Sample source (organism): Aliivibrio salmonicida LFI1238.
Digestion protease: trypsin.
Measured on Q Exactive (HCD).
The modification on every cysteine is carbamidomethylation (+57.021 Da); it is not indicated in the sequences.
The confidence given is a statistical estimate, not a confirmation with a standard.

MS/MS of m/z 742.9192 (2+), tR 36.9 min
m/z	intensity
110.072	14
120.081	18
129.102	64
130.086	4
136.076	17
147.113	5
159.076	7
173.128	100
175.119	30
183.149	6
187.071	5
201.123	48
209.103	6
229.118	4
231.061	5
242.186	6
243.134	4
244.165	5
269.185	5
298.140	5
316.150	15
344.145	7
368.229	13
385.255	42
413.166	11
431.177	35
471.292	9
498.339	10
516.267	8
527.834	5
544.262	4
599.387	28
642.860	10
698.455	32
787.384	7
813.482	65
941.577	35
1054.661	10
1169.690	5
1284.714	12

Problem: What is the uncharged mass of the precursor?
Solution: 1483.824 Da; that is (m/z − 1.00728) times 2.

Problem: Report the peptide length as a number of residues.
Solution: A total of 13 residues.

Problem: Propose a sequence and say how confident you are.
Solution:
1) SIDDLKDVTIPIR (99%)

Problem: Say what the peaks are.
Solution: a2 (173.128), y1 (175.119), b2 (201.123), int ID (229.118), int DD (231.061), int LK (242.186), b3-H2O (298.140), b3 (316.150), int IDD (344.145), y3-NH3 (368.229), y3 (385.255), b4-H2O (413.166), b4 (431.177), y8 2+ (471.292), y4 (498.339), a5 (516.267), y9 2+ (527.834), b5 (544.262), y5 (599.387), y11 2+ (642.860), y6 (698.455), b7 (787.384), y7 (813.482), y8 (941.577), y9 (1054.661), y10 (1169.690), y11 (1284.714)

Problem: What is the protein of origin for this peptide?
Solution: Outer membrane assembly protein (VSAL_I2229, B6EIY8), residues 648 to 660.

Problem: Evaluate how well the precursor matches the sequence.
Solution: m/z calculated: 742.9196. Resulting error: -0.5 ppm.

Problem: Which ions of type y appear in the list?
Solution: y1, y3, y4, y5, y6, y7, y8, y9, y10 and y11.

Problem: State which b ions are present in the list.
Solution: b2, b3, b4, b5 and b7.